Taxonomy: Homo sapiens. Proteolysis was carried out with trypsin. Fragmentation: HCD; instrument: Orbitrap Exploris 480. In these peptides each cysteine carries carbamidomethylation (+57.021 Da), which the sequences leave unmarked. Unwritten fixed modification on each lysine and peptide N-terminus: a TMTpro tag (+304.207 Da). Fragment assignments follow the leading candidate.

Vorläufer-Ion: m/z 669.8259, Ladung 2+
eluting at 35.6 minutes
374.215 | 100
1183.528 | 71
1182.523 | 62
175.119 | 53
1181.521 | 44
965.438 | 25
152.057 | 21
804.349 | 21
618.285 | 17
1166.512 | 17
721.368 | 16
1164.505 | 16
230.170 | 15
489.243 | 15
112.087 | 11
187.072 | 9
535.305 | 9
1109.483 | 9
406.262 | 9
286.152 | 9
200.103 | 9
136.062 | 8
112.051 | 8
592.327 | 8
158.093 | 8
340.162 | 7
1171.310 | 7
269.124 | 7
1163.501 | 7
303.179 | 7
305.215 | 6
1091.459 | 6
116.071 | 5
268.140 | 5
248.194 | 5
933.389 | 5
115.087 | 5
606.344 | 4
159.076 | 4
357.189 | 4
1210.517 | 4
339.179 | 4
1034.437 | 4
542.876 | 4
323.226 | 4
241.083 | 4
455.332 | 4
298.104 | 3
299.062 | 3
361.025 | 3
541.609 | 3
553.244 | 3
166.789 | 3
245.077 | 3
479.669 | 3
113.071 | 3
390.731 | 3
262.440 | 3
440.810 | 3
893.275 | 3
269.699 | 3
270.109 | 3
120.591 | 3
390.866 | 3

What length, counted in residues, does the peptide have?
The peptide has 9 residues.

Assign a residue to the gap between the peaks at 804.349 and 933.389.
For a gap of 129.040, the match is glutamate (E), with residue mass 129.043.

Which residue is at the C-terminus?
R (arginine).

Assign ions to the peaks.
y1 175.119
y2 303.179
y3 374.215
y4 489.243
y5 618.285
y7 804.349
y8 933.389
b1 406.262
b2 535.305
b3 592.327
b4 721.368
b6 965.438
y1-NH3 158.093
y2-NH3 286.152
y3-NH3 357.189
internal-EG-CO 159.076
internal-EG 187.072
internal-AQ 200.103
internal-ED 245.077
imm. R-NH3 112.087
tag ion 305.215

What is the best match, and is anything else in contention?
1. TEGEEDAQR [confident, 99%]

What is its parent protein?
cAMP-dependent protein kinase inhibitor alpha (PKIA, P61925), residues 50 to 58.

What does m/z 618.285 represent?
The peak at m/z 618.285 belongs to y5, i.e. the last 5 residues (EDAQR), charge 1+.

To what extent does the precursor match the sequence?
The computed m/z is 669.8265; the error is therefore -0.8 ppm.

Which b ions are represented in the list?
b1, b2, b3, b4 and b6.